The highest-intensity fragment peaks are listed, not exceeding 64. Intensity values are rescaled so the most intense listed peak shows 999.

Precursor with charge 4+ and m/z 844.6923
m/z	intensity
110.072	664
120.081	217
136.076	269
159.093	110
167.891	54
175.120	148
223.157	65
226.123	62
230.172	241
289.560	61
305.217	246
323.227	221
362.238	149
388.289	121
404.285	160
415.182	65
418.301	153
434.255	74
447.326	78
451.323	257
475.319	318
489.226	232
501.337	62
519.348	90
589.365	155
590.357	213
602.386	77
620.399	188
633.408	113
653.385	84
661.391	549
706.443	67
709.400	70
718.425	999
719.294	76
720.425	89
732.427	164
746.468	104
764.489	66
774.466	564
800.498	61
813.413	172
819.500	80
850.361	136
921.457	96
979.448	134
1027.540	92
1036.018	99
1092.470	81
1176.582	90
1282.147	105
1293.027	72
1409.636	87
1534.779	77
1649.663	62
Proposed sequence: (tmtpro)-GLWGPPIGSHLDK(tmtpro)WMLEMTEGPC(cam)R, very likely, 90%
Modified residues: a TMTpro tag on the N-terminus, a TMTpro tag on K13 and carbamidomethylation on C23; Formula: C139[13C]14H237N35[15N]4O40S3; Precursor mass error: +5.3 ppm; Share of listed intensity explained: 44%; Observed mass: 3374.740 Da
Assigned peaks:
b4 718.425
immonium H 110.072
b3 661.391
b2 475.319
whole tag 305.217
y4 489.226
b1 362.238
y1 175.120
y7 850.361
a3 633.408
immonium W 159.093
y12++ 921.457
y9 1092.470
a2 447.326
y3-NH3 415.182

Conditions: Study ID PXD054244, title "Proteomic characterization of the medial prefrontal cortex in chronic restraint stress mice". This sample is of Mus musculus origin. Recorded for this sample: material: medial prefrontal cortex. The digestion used trypsin. Data were collected on Orbitrap Fusion Lumos.